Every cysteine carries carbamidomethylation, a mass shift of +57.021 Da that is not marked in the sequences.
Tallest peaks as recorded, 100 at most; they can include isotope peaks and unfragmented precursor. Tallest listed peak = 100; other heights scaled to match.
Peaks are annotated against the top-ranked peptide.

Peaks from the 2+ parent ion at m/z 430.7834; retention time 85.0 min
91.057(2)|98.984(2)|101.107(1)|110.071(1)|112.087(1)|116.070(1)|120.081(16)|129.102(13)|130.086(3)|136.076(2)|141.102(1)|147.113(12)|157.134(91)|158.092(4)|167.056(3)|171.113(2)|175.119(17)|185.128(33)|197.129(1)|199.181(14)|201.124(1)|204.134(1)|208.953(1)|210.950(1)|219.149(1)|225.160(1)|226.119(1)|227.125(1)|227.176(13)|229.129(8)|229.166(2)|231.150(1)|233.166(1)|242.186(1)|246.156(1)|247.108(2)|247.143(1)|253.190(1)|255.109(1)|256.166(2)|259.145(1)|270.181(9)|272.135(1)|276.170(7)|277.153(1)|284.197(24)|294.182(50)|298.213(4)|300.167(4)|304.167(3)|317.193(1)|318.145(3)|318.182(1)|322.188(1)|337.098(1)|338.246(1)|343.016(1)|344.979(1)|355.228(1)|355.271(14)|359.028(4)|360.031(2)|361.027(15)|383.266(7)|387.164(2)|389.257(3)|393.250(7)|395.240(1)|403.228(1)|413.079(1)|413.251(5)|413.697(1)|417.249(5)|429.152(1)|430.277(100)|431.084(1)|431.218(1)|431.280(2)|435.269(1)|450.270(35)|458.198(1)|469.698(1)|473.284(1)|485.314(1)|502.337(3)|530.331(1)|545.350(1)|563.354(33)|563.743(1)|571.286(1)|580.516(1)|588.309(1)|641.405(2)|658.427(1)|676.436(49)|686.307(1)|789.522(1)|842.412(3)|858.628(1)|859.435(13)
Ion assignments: 147.113 -> y1 | 294.182 -> y2 | 393.250 -> y3 | 450.270 -> y4 | 563.354 -> y5 | 676.436 -> y6 | 789.522 -> y7 | 185.128 -> b2 | 298.213 -> b3 | 129.102 -> y1-H2O | 130.086 -> y1-NH3 | 276.170 -> y2-H2O | 277.153 -> y2-NH3 | 157.134 -> a2 | 171.113 -> internal LG | 199.181 -> internal IL-CO | 219.149 -> internal VF-CO | 227.176 -> internal IL | 247.143 -> internal VF | 270.181 -> internal LGV | 284.197 -> internal LLG | 304.167 -> internal GVF | 383.266 -> internal LLGV | 417.249 -> internal LGVF | 101.107 -> imm K | 120.081 -> imm F
Rank 1: AILLGVFK (99%)
Mass error: -1.0 ppm
Cleavages seen: 7 of 7
Protein: Cytosol aminopeptidase (g.23098, A0A1B6G7K8)
Residues: 297-304
Cleavage: one end was not made by the enzyme

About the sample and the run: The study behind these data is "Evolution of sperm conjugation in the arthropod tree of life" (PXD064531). enzyme=trypsin. For these measurements the instrument was Orbitrap Fusion Lumos.